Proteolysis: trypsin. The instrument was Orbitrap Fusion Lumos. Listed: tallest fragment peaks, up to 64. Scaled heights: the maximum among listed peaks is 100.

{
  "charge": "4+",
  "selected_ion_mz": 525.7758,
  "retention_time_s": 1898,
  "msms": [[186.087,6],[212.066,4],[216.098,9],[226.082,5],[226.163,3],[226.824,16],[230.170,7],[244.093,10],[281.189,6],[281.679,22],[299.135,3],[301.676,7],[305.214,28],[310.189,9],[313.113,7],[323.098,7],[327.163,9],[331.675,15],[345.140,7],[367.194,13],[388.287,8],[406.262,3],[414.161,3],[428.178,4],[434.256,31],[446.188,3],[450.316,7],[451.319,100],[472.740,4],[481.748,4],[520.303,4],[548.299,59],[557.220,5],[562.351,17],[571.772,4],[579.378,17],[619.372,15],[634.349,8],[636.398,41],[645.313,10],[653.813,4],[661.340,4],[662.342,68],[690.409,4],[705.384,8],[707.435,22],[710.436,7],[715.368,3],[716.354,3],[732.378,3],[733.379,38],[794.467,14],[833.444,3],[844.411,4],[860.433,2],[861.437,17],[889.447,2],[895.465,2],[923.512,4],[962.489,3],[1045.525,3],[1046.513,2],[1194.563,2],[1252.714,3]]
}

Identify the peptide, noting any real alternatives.
(+304.21)-ENNAQTTNESAGQK(+304.21)
Est. probability: 99%

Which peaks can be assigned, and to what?
451.32 = y1 +K(+304.21), 226.16 = y1^2+, 579.38 = y2 +Q, 636.40 = y3 +G, 707.44 = y4 +A, 794.47 = y5 +S, 923.51 = y6 +E, 434.26 = b1 +(+304.21)-E, 548.30 = b2 +N, 662.34 = b3 +N, 733.38 = b4 +A, 861.44 = b5 +Q, 962.49 = b6 +T, 562.35 = y2-NH3, 281.68 = y2-NH3^2+, 619.37 = y3-NH3, 310.19 = y3-NH3^2+, 690.41 = y4-NH3, 645.31 = b3-NH3, 715.37 = b4-H2O, 716.35 = b4-NH3, 844.41 = b5-NH3, 1045.53 = b7-H2O, 1046.51 = b7-NH3, 406.26 = a1, 520.30 = a2, 634.35 = a3, 705.38 = a4, 833.44 = a5, 186.09 = internal NA, 216.10 = internal TN, 226.08 = internal NE-H2O, 244.09 = internal NE, 345.14 = internal TNE, 446.19 = internal TTNE, 305.21 = cleaved tag

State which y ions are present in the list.
y1, y2, y3, y4, y5 and y6.

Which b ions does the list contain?
b1, b2, b3, b4, b5 and b6.

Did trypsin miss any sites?
Missed cleavages: none.